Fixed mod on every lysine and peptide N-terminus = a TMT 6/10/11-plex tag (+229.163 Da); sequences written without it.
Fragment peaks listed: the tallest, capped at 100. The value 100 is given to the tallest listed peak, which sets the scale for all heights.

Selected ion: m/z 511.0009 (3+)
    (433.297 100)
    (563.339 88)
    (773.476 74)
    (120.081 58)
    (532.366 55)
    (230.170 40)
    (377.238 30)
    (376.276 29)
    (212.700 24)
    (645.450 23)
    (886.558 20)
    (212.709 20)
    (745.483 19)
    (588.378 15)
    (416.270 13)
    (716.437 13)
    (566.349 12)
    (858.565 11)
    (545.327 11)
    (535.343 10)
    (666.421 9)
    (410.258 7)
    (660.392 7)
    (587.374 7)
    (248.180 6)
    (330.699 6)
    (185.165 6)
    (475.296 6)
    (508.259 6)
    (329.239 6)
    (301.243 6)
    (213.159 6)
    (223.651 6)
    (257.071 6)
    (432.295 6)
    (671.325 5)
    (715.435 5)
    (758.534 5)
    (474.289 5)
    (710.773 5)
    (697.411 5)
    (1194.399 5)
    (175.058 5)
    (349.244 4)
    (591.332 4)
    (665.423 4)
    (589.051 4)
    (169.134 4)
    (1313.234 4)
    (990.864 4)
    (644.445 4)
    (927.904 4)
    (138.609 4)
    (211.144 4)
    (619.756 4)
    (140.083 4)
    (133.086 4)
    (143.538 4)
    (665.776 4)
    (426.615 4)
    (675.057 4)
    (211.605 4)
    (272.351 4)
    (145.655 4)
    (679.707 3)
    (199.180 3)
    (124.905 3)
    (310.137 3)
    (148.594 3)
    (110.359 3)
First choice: VSFPLILVGK
ID confidence: very strong, 99%
Other contenders: n/a
Chemical formula: C69[13C]8H129N13[15N]2O16 | Precursor error: -9.3 ppm | Matched intensity: 65% | Species: Equus caballus | Residues the ladder does not order: none
Annotation: 433.297: y2, 563.339: b3, 773.476: b5, 120.081: imm F, 532.366: y3, 230.170: tag ion, 376.276: y1, 645.450: y4, 886.558: b6, 745.483: a5, 416.270: b2, 858.565: a6, 545.327: b3-H2O, 535.343: a3, 660.392: b4, 185.165: LV-CO internal, 329.239: b1, 301.243: a1, 213.159: LV internal, 758.534: y5, 211.144: PL internal

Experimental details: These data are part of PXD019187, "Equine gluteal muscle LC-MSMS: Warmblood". Organism of origin: Equus caballus. The sample: strain: Warmblood; material: gluteus medius muscle; mixed groups: myofibrillar myopathy and control horses in one TMT10 set; extract: RIPA buffer protein extract, tryptic peptides. The proteins had been digested by trypsin. What were the spectra measured on? Q Exactive HF.